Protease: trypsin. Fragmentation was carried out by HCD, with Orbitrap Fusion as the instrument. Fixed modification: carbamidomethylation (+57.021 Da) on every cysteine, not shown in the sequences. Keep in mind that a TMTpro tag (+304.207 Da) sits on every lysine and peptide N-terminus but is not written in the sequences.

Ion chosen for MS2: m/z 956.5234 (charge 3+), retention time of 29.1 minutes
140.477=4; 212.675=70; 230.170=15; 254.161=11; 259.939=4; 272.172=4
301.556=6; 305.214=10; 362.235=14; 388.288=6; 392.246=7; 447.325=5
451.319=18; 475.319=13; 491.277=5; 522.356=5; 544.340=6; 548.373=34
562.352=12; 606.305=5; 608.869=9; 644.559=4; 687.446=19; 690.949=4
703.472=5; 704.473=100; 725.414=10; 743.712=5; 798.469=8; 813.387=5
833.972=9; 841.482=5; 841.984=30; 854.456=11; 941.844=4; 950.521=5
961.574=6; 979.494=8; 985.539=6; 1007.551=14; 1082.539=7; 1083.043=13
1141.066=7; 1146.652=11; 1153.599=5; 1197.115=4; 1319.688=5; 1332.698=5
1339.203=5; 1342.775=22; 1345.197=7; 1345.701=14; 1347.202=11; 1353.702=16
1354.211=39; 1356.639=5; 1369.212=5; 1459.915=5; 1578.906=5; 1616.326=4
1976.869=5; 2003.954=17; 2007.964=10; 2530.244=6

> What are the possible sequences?
GLSYETTESPRPVGQAADRPK
How sure: 99%

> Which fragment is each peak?
704.473: y3
548.373: y2
841.984: y13^2+
1342.775: y10
687.446: y3-NH3
451.319: y1
1007.551: y16^2+
362.235: b1
475.319: b2
1083.043: b18^2+ 13C
562.352: b3
254.161: internal PR
854.456: b5
1146.652: y8
305.214: cleaved tag
725.414: b4
798.469: y12^2+
1082.539: b18^2+
961.574: y6
544.340: b3-H2O
1153.599: y18^2+
950.521: precursor-H2O^3+
1578.906: y12-NH3
447.325: a2
1197.115: y19^2+

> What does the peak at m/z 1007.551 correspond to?
The peak at m/z 1007.551 belongs to y16^2+, i.e. the last 16 residues (TTESPRPVGQAADRPK), charge 2+.